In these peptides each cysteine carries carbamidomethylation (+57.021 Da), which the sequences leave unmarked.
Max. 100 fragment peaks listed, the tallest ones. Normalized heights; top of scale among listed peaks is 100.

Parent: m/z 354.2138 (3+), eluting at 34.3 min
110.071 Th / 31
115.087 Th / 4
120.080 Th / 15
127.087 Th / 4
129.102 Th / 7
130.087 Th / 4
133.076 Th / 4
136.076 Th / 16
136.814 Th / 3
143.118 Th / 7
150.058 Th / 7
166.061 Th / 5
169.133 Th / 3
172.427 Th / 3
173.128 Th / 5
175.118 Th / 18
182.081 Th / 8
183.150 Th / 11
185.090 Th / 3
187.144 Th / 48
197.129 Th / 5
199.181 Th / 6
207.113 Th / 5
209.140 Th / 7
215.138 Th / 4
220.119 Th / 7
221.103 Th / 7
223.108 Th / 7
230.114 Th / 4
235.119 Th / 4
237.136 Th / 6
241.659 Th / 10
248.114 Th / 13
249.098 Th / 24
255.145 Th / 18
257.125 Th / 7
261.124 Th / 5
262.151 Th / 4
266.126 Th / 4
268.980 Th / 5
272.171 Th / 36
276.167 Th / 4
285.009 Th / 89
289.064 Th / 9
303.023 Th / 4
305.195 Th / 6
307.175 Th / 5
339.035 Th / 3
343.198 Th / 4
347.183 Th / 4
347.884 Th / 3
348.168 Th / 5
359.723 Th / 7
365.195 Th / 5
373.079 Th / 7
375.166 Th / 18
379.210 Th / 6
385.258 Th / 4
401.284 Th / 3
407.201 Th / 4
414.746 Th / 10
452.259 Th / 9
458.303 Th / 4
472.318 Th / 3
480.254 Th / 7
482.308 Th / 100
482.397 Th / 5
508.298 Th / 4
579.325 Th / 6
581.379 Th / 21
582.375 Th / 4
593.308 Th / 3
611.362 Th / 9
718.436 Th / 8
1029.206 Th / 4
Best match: TLQHVPIPR
Estimated confidence: 0.99
Mods: none | Calculated monoisotopic mass: 1059.6189 Da | Mass error: +0.6 ppm | Bond coverage: 7 of 8 | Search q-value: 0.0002 | From protein: Glycine N-acyltransferase (GLYAT, Q6IB77) | Position in protein: 278-286 | Organism: Homo sapiens | Neutral mass: 1059.620 Da | Cleavage: one end was not made by the enzyme | Order not fixed by the main ion series: T1-L2
Labelled peaks: H immonium (110.07); y1 (175.12); a2 (187.14); b2-H2O (197.13); int HV-CO (209.14); b2 (215.14); int HV (237.14); y4²⁺ (241.66); y2-NH3 (255.15); int QH (266.13); y2 (272.17); b3 (343.20); y6²⁺ (359.72); int QHV (365.20); int LQH (379.21); y3 (385.26); a4 (452.26); b4 (480.25); y4 (482.31); b5 (579.33); y5 (581.38); y6 (718.44)

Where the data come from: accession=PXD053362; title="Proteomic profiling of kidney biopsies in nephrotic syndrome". The sample under study is from Homo sapiens. Sample conditions: material: laser-microdissected kidney biopsy tissue (FFPE); clinical group: idiopathic nephrotic syndrome. The sample was digested using trypsin. Note that the data were acquired on Orbitrap Exploris 480 with HCD fragmentation.